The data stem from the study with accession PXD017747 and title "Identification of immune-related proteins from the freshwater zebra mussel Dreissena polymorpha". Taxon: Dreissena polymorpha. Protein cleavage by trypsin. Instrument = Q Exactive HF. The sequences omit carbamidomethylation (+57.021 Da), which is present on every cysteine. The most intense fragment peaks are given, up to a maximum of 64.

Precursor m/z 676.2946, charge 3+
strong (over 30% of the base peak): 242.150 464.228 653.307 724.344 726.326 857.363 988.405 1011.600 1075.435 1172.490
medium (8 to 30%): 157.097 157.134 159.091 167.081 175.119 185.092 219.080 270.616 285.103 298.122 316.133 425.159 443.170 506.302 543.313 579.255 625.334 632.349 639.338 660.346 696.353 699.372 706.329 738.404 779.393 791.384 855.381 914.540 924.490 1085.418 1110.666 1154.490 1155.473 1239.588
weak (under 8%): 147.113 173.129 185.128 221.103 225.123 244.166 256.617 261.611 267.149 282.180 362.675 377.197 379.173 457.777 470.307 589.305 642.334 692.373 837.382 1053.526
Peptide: HM[Oxidation]ASPLAMPSMMFDSMAR (99%)
Modified residues: oxidation on M2
Molecular formula: C84H135N23O25S5
Theoretical neutral mass: 2025.8603 Da
Error: +0.8 ppm
Explained intensity: 73%
Bond coverage: 14 of 17
Protein's organism: Dreissena polymorpha
Neutral mass: 2025.862 Da
Fragment assignments:
int SP-CO 157.097
int LA-CO 157.134
int SP-H2O 167.081
y1 175.119
int SP 185.092
int LA 185.128
int M[Oxidation]A 219.080
b2-CH4SO 221.103
b5-H2O(2+) 261.611
b5(2+) 270.616
int PLA 282.180
b2 285.103
int MPS-H2O 298.122
int MPS 316.133
b7(2+) 362.675
y3 377.197
b4-CH4SO 379.173
b4-H2O 425.159
b4 443.170
y4 464.228
y5 579.255
b6-CH4SO 589.305
b6 653.307
b7-CH4SO 660.346
a7 696.353
b7-H2O 706.329
b7 724.344
y6 726.326
b8-CH4SO 791.384
b8-H2O 837.382
b8 855.381
y7 857.363
y8 988.405
y9 1075.435
y10-NH3 1155.473
y10 1172.490
Probably co-isolated: IGEEWVTDLYK [z=2] - y1 147.113, y5 639.338, y6 738.404, y8 1053.526, y10 1239.588